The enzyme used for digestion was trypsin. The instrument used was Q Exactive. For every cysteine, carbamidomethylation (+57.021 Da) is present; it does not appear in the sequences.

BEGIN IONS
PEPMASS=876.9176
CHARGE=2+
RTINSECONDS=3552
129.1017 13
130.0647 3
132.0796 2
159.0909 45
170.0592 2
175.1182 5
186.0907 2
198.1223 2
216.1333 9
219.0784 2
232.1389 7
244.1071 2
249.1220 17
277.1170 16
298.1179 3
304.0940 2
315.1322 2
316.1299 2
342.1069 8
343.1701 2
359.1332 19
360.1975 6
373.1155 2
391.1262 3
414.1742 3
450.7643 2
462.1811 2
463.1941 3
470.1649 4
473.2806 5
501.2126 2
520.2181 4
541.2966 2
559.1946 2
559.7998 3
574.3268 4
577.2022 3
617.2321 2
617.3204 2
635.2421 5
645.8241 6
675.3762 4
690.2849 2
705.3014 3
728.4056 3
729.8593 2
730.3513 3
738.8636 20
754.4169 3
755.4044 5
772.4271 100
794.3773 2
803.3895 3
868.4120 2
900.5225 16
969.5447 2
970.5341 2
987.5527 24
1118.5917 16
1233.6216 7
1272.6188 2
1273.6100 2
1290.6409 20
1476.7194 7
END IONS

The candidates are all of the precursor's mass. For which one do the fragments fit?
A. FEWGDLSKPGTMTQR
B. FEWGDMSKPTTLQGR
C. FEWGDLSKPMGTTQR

Choose B, FEWGDMSKPTTLQGR.

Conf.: 99%
Fragment ions: y7+ at 772.4271, immonium W at 159.0909, y9+ at 987.5527, y12+ at 1290.6409, y13++ at 738.8636, int(WGD) at 359.1332, a2+ at 249.1220, y10+ at 1118.5917, b2+ at 277.1170, y8+ at 900.5225, int(SK) at 216.1333, y13+ at 1476.7194, y2+ at 232.1389, y11+ at 1233.6216, y12++ at 645.8241, y3+ at 360.1975, y4+ at 473.2806, y7-NH3+ at 755.4044, y1+ at 175.1182, b5+ at 635.2421, y6+ at 675.3762, b4+ at 520.2181, y5+ at 574.3268, int(GDMS) at 391.1262, int(EW-H2O) at 298.1179, y7-H2O+ at 754.4169, y14++ at 803.3895, b3+ at 463.1941, y13-NH3++ at 730.3513, y10++ at 559.7998, int(WG) at 244.1071, y9-H2O+ at 969.5447, parent-NH3++ at 868.4120, y13-H2O++ at 729.8593, y8++ at 450.7643, y14-H2O++ at 794.3773, int(GDM) at 304.0940, int(PTTLQ) at 541.2966, int(EW) at 316.1299, int(SK-H2O) at 198.1223, y12-NH3+ at 1273.6100, y12-H2O+ at 1272.6188, y3-NH3+ at 343.1701, y9-NH3+ at 970.5341, b5-H2O+ at 617.2321, int(MS) at 219.0784